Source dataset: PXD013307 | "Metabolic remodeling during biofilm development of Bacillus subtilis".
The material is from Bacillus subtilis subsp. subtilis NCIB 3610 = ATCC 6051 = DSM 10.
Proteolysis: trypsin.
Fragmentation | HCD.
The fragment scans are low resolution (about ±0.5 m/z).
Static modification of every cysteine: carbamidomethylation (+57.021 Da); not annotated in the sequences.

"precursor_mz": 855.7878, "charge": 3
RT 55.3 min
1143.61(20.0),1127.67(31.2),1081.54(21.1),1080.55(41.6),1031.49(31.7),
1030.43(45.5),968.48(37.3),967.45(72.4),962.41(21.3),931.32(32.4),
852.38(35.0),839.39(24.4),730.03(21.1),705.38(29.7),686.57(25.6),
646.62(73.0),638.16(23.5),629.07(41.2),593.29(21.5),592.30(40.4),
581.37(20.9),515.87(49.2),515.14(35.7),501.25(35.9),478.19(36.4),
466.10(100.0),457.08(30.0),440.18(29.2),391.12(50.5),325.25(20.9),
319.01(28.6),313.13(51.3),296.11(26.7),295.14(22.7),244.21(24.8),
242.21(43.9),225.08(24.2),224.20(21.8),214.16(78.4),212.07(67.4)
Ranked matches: {"QLAPSLHSNVLNPNIDFLNSPFK": "confident"}
Theoretical neutral mass: 2564.3387 Da
Explained intensity: 53%
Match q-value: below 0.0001
Protein: Polyketide synthase PksL (pksL, Q05470)
Neutral mass: 2564.342 Da
Residues the ladder does not order: Q1-L2, P4-N12, P21-K23
Peak labels: y3 391.12 | y4 478.19 | y5 592.30 | y6 705.38 | y7 852.38 | y8 967.45 | y9 1080.55 | y11++ 646.62 | b2 242.21 | b3 313.13 | b12++ 638.16 | b13++ 686.57 | b17++ 931.32 | b2-NH3 225.08 | b3-H2O 295.14 | b3-NH3 296.11 | b11-NH3 1143.61 | a2 214.16 | y8 isotope 968.48 | y9 isotope 1081.54